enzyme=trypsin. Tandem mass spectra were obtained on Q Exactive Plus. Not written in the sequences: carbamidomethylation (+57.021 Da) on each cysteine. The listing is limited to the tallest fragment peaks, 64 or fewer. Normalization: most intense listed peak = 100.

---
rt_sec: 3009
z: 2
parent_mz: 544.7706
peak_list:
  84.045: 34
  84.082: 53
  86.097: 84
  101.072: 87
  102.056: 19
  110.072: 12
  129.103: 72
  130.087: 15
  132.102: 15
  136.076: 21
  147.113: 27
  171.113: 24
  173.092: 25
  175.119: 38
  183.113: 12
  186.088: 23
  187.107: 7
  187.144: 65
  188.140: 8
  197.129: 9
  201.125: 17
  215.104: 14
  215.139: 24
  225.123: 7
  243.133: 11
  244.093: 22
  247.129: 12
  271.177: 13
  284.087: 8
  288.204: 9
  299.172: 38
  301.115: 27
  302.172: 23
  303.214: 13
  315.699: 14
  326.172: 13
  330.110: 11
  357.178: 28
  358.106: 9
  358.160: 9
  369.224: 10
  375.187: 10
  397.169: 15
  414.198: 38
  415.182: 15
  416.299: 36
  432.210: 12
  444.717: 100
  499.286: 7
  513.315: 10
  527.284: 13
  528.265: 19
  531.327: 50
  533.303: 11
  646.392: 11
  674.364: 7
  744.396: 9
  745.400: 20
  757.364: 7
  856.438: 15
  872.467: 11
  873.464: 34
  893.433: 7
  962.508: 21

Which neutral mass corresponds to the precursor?
1087.527 Da; that is (m/z − 1.00728) times 2.

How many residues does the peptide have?
Number of residues: 10.

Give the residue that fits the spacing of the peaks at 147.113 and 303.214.
It works out to 156.101, which fits arginine (R) (residue mass 156.101).

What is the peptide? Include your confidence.
NEIGGEGERK (strong)

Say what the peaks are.
immonium E-H2O 84.05; immonium K-NH3 84.08; immonium L/I 86.10; immonium E 102.06; y1-H2O+ 129.10; y1-NH3+ 130.09; y1+ 147.11; b2+ 244.09; y2+ 303.21; b3+ 357.18; b4-NH3+ 397.17; b4+ 414.20

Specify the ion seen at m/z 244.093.
m/z 244.093 is due to b2+, that is, the first 2 residues (NE), charge 1+.